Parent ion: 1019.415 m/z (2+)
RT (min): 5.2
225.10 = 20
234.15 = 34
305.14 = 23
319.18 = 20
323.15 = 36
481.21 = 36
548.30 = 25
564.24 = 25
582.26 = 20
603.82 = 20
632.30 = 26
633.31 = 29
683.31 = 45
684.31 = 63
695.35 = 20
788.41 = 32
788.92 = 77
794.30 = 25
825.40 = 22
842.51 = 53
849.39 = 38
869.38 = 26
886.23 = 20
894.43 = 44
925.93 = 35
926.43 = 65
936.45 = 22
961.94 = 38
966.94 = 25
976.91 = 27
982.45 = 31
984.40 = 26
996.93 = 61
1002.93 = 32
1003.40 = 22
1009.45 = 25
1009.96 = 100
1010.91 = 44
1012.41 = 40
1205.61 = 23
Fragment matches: 234.15 (y2); 695.35 (y6); 794.30 (b7); 1010.91 (parent-NH3 2+)
Rank 1: STGDW(+31.99)NTYEEQTC(+57.02)SISK [0.35]
Precursor neutral mass: 2036.815 Da

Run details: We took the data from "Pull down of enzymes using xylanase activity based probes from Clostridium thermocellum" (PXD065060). The analysed material came from Acetivibrio thermocellus DSM 2360. The sample: strain: DSM 2360; material: secretome; medium: MTC medium with cellobiose. Proteins were cut into peptides with trypsin. MS used: timsTOF HT.